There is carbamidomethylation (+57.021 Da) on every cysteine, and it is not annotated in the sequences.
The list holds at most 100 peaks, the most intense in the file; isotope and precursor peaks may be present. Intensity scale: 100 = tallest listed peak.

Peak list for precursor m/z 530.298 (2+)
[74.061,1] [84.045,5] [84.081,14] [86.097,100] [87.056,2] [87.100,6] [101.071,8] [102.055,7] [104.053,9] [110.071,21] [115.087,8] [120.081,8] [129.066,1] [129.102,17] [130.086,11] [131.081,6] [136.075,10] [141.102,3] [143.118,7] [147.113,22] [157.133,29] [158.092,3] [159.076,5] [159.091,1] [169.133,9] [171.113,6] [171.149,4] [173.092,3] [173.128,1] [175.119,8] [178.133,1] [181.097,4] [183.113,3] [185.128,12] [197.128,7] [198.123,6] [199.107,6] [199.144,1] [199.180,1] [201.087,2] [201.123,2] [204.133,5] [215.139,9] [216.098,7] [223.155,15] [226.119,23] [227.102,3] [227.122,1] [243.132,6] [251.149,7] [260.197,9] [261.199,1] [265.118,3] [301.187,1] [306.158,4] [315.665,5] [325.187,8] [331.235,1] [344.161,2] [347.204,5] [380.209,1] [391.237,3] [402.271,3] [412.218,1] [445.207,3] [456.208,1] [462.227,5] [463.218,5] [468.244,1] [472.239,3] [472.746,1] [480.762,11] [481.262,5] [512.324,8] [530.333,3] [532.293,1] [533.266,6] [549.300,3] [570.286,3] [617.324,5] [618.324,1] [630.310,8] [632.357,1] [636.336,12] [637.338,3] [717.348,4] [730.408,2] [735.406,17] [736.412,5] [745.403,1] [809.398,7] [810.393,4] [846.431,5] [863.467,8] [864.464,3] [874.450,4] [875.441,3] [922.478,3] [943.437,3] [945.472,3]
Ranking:
- VPQVSSAMLK [99%]
Modified residues: none
Calculated mass: 1058.5794 Da
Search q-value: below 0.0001
Observed mass: 1058.581 Da
Order not shown by the fragments: S6-A7
Peak assignments:
m/z 84.045: imm Q-NH3
m/z 84.081: imm K-NH3
m/z 86.097: imm L/I
m/z 87.100: imm L/I isotope
m/z 101.071: imm Q
m/z 104.053: imm M
m/z 129.102: y1-H2O
m/z 130.086: y1-NH3
m/z 147.113: y1
m/z 169.133: a2
m/z 197.128: b2
m/z 260.197: y2
m/z 261.199: y2 isotope
m/z 325.187: b3
m/z 391.237: y3
m/z 412.218: internal-PQVS
m/z 480.762: y9++
m/z 481.262: y9++ isotope
m/z 549.300: y5
m/z 570.286: internal-PQVSSA
m/z 636.336: y6
m/z 637.338: y6 isotope
m/z 735.406: y7
m/z 736.412: y7 isotope
m/z 846.431: y8-NH3
m/z 863.467: y8
m/z 864.464: y8 isotope
Likely also present: ALPTYTPESPADATR, 3+, precursor 530.60. Ions: y1 175.119, b2 185.128, y3 347.204, y4 462.227, y5 533.266, y7 717.348

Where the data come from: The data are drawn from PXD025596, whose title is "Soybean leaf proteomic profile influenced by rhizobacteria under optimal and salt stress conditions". Taxon: Glycine max. Protein digestion was performed with trypsin. These spectra were measured on Q Exactive HF.